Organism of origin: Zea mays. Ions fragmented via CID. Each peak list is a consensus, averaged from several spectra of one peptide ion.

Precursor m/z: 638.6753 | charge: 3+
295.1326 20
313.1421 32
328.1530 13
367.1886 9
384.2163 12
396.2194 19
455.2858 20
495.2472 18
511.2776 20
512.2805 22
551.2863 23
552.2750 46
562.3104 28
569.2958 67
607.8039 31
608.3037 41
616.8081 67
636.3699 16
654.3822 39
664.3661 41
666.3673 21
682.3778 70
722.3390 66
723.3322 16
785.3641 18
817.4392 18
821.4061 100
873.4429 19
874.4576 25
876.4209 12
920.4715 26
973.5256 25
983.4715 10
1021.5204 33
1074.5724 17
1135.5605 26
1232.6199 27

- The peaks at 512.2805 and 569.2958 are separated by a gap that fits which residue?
  A gap of 57.0153 fits glycine (G), residue mass 57.0215.

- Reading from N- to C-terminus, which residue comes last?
  Lysine (K).

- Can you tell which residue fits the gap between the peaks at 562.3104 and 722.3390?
  Difference 160.0286, in line with cysteine (C) with carbamidomethylation (residue mass 160.0306).

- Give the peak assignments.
  821.4061: y7, 682.3778: b8, 616.8081: y11 2+, 569.2958: b7, 722.3390: y6, 552.2750: b7-NH3, 608.3037: y11-H2O 2+ isotope, 664.3661: b8-H2O, 654.3822: a8, 1021.5204: y9, 313.1421: internal PNT, 607.8039: y11-H2O 2+, 562.3104: y5, 1232.6199: y11, 920.4715: y8, 1135.5605: y10, 551.2863: b7-H2O, 512.2805: b6, 511.2776: internal PNTVV, 295.1326: internal PNT-H2O, 495.2472: b6-NH3, 723.3322: y6 isotope, 384.2163: b4, 367.1886: b4-NH3

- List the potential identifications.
  QAALGAGIPNTVVC[Carbamidomethyl]TTVNK [99%]

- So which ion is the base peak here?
  m/z 821.4061 corresponds to y7, i.e. the last 7 residues (VCTTVNK), charge 1+.